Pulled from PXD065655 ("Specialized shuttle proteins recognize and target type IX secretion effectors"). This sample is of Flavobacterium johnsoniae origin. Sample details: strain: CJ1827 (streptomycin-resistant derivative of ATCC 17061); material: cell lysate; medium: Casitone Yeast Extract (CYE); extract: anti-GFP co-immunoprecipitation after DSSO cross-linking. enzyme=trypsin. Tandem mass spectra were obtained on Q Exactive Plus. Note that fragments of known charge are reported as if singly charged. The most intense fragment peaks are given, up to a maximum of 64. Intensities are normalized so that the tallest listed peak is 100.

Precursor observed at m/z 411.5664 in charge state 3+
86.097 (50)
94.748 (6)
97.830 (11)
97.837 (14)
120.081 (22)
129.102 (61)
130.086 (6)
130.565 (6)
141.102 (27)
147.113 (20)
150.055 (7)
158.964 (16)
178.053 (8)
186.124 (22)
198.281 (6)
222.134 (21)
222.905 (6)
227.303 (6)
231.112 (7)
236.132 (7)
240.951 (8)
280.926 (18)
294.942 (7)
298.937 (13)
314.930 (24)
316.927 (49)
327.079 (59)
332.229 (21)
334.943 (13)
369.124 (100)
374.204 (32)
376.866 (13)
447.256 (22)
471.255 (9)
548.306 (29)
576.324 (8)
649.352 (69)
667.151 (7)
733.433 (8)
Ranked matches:
1) (+57.02)-KSTPITTDGKK, 80%
2) K(+57.02)STPITTDGKK, 10%
Too few site-determining ions to place the modification firmly.
Protein: Dipeptidyl-peptidase-4 (SAMN05444388_101522, A0A1M5GQZ5)
Location: 168-178
Species: Flavobacterium johnsoniae
Precursor neutral mass: 1231.677 Da
What each peak is (first sequence): y1 (147.113) | y3 (332.229) | y4 (447.256) | y5 (548.306) | y6 (649.352) | b1 (186.124) | b3 (374.204) | b4 (471.255) | b4 2+ (236.132) | y1-H2O (129.102) | y1-NH3 (130.086) | immonium L/I (86.097)